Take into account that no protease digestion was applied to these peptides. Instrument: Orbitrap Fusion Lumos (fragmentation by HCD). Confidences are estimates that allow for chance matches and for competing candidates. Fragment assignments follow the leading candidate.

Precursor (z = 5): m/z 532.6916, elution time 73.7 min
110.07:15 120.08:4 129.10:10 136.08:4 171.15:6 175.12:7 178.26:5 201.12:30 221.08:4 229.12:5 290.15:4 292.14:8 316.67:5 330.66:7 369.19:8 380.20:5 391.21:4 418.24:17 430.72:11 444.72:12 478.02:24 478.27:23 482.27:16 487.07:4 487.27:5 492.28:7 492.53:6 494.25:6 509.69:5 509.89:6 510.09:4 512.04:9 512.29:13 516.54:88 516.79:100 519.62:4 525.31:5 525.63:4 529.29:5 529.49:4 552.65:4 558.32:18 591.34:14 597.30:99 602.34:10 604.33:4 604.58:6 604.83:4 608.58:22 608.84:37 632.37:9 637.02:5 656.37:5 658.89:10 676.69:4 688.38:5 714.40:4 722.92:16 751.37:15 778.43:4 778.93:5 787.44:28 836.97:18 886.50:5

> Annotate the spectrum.
175.12 → y1 +R
290.15 → y2 +D
418.24 → y3 +K
632.37 → y5 +TL
602.34 → y10^2+
658.89 → y11^2+ +L
722.92 → y12^2+ +Q
787.44 → y13^2+ +E
836.97 → y14^2+ +V
558.32 → y14^3+
886.50 → y15^2+ +V
591.34 → y15^3+
637.02 → y16^3+ +H
688.38 → y18^3+ +PG
487.07 → y21^5+ +PRD
509.69 → y22^5+ +L
229.12 → b2 +DL
482.27 → b4 +PR
597.30 → b5 +D
751.37 → b7 +PG
444.72 → b8^2+ +H
494.25 → b9^2+ +V
676.69 → b18^3+
714.40 → y12-NH3^2+
778.43 → y13-H2O^2+
778.93 → y13-NH3^2+
201.12 → a2
529.29 → precursor-NH3^5+
292.14 → internal PGH
369.19 → internal PRD
391.21 → internal PGHV
110.07 → imm. H
487.27 → y21^5+ 13C
509.89 → y22^5+ 13C
510.09 → y22^5+ 13C2
529.49 → precursor-NH3^5+ 13C

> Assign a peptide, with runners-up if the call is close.
DLPRDPGHVVEQLSRSLQTLKDR
Assignment confidence: 0.99
Lower-ranked matches: none found